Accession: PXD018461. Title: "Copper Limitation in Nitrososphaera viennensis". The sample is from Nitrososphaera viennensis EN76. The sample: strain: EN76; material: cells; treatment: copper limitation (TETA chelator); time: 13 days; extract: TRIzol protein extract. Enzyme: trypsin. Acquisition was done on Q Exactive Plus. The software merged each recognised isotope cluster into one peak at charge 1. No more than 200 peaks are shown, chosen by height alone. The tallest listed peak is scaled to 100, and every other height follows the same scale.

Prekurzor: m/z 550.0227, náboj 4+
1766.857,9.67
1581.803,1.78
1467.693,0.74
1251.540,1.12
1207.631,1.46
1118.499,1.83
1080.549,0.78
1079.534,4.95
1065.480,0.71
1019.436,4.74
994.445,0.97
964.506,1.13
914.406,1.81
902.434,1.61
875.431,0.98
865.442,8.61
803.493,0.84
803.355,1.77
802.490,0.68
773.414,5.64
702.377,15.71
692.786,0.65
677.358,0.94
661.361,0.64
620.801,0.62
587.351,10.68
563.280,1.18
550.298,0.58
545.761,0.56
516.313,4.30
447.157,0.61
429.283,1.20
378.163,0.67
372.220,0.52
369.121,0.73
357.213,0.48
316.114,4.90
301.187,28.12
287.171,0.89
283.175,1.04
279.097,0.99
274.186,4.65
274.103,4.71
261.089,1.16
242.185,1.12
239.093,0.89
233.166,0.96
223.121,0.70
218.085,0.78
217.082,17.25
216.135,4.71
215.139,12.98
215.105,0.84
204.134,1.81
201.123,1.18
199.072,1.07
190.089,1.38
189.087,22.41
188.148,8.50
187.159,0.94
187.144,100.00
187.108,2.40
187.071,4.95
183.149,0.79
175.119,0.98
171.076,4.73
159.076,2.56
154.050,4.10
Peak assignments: 204.134 [y2 +GK], 301.187 [y3 +P], 429.283 [y4 +K], 516.313 [y5 +S], 587.351 [y6 +A], 702.377 [y7 +D], 865.442 [y8 +Y], 964.506 [y9 +V], 1079.534 [y10 +D], 1207.631 [y11 +K], 1766.857 [y16], 215.139 [b2 +TI], 187.108 [y2-17], 283.175 [y3-18], 187.144 [a2], 545.761 [p-17^4], 159.076 [AS internal], 187.071 [EG internal], 189.087 [SE-28 internal], 199.072 [SE-18 internal], 201.123 [IS internal], 216.135 [SK internal], 217.082 [SE internal], 242.185 [LK internal], 261.089 [EM internal], 274.103 [SEG internal], 279.097 [YD internal], 287.171 [ASK internal], 316.114 [EGE internal], 357.213 [LKD internal], 378.163 [DVY internal], 447.157 [GEEM internal], 188.148 [a2+i], 190.089 [SE-28 internal+i], 218.085 [SE internal+i]
Possible peptides:
1) TISEGEEMLKDVYDASKPGK: 99%
Formula: C94H153N23O35S
Calculated mass: 2196.0620 Da
Mass error: -0.1 ppm
Matched intensity: 85%
From protein: DNA primase DnaG (dnaG, A0A060HGP2)
Taxon: Nitrososphaera viennensis
Residues whose order the peaks leave open: T1-I2, S3-E4, G5-L9, G19-K20